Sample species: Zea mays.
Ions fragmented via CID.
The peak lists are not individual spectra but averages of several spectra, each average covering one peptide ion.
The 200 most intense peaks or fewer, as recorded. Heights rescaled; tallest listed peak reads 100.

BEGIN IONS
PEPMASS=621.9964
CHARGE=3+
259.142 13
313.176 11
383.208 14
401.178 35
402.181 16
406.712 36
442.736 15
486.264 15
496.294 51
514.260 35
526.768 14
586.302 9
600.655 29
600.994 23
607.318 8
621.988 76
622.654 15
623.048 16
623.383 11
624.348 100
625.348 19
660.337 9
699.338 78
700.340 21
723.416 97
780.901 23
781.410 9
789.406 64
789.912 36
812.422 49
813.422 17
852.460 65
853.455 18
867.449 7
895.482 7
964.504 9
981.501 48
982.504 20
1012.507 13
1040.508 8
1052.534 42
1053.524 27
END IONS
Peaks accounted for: y5 624.35, y6 723.42, b6 699.34, precursor+++ 621.99, y7 852.46, y14++ 789.41, y4 496.29, b7 812.42, y8 981.50, y9 1052.53, y14++ isotope 789.91, b3 401.18, b4 514.26, y9 isotope 1053.52, y14-NH3++ 780.90, b6 isotope 700.34, y8 isotope 982.50, y5 isotope 625.35, y7 isotope 853.46, b7 isotope 813.42, b3 isotope 402.18, a4 486.26, y9++ 526.77, y3 383.21, b9 1012.51, a2 259.14, y14-NH3++ isotope 781.41, y5-NH3 607.32
Sequence: [+42.0106]-MLNLANLAEEVQIAHR - almost certain, 99%
Modified residues: acetylation on the N-terminus
Chemical formula: C80H134N24O25S
Calculated mass: 1862.9673 Da
Intensity explained: 83%
From protein: Phosphoenolpyruvate carboxylase 1 (PEP1, P04711)
Taxon: Zea mays